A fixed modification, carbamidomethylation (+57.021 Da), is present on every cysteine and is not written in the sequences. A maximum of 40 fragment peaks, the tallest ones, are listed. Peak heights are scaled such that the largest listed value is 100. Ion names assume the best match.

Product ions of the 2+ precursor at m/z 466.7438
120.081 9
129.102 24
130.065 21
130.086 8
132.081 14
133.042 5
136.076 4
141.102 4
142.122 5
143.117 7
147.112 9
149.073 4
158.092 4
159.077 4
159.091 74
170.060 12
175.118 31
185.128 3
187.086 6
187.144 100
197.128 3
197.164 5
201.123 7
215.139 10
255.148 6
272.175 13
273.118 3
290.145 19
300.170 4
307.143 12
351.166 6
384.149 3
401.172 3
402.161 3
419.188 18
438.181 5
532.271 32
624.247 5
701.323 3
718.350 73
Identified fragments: [(175.118, "y1+ +R"), (290.145, "y2+ +D"), (419.188, "y3+ +E"), (532.271, "y4+ +I"), (718.350, "y5+ +W"), (215.139, "b2+ +TL"), (158.092, "y1-NH3+"), (273.118, "y2-NH3+"), (402.161, "y3-NH3+"), (701.323, "y5-NH3+"), (351.166, "y5-NH3++"), (197.128, "b2-H2O+"), (187.144, "a2+"), (272.175, "internal LW-CO"), (300.170, "internal LW"), (159.091, "imm W")]
Likeliest peptide: TLWIEDR, firm
Modifications: none
Formula: C42H65N11O13
Theoretical neutral mass: 931.4763 Da
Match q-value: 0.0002
From protein: Dynein axonemal heavy chain 8 (Dnah8, Q91XQ0)
Protein positions: 1253-1259
Protein's organism: Mus musculus
Observed mass: 931.473 Da
Order taken from the database: T1-L2

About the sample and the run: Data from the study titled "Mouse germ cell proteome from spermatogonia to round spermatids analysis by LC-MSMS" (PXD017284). The sample under study is from Mus musculus. Recorded for this sample: material: male germ cells; time: round spermatids; fraction: fraction 1. The protease here was trypsin. The mass spectrometer used was Q Exactive HF, with HCD as the fragmentation method.